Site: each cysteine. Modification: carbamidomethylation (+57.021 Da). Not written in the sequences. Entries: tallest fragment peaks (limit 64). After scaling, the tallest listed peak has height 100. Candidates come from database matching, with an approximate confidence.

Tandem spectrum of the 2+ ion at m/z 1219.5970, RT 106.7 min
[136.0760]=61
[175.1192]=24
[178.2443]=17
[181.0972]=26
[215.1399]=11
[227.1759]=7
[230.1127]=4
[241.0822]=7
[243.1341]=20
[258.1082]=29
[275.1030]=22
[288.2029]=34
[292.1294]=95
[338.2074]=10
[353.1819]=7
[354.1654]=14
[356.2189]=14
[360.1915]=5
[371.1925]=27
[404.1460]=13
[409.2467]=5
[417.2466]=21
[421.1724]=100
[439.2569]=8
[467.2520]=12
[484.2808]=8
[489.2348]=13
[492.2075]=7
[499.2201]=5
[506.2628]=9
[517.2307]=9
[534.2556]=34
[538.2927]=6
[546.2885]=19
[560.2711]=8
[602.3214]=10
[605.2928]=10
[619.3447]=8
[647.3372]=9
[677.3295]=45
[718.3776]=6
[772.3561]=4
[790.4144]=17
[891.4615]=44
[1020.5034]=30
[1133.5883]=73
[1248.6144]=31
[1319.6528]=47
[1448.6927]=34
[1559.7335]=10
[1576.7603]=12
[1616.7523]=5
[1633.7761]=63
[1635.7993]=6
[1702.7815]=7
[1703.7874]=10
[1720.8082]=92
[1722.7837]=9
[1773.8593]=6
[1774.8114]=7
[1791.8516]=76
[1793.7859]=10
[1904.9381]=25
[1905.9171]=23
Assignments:
mz,ion
136.0760,Y immonium
175.1192,y(1)
215.1399,int. TI
227.1759,int. LL
230.1127,int. QE-28
243.1341,int. EL
258.1082,int. QE
275.1030,b(2)-17
288.2029,y(2)
292.1294,b(2)
338.2074,int. ELL-18
353.1819,int. QEL-18
356.2189,int. ELL
371.1925,int. QEL
404.1460,b(3)-17
417.2466,y(3)
421.1724,b(3)
484.2808,int. QELL
506.2628,a(4)
517.2307,b(4)-17
534.2556,b(4)
546.2885,y(4)
619.3447,a(5)
647.3372,b(5)
677.3295,y(5)
718.3776,b(6)
790.4144,y(6)
891.4615,y(7)
1020.5034,y(8)
1133.5883,y(9)
1248.6144,y(10)
1319.6528,y(11)
1448.6927,y(12)
1559.7335,y(13)-17
1576.7603,y(13)
1616.7523,y(14)-17
1633.7761,y(14)
1703.7874,y(15)-17
1720.8082,y(15)
1774.8114,y(16)-17
1791.8516,y(16)
1904.9381,y(17)
Matches:
- YQELLASGQEADLETIMEEIR: confident, 99%
Calculated mass: 2437.1683 Da
Intensity explained: 85%
Backbone bonds with an ion: 19 of 20
Protein: Cytidylate kinase (cmk, Q2RIU5)
Location: 161-181
Taxon: Moorella thermoacetica
Measured neutral mass: 2437.179 Da
Order not shown by the fragments: Y1-Q2

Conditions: Source organism: Moorella thermoacetica ATCC 39073. Sample details: strain: ATCC 39073. Proteins were digested with trypsin. The peptide ions were fragmented by HCD; the mass spectrometer was Orbitrap Fusion Lumos.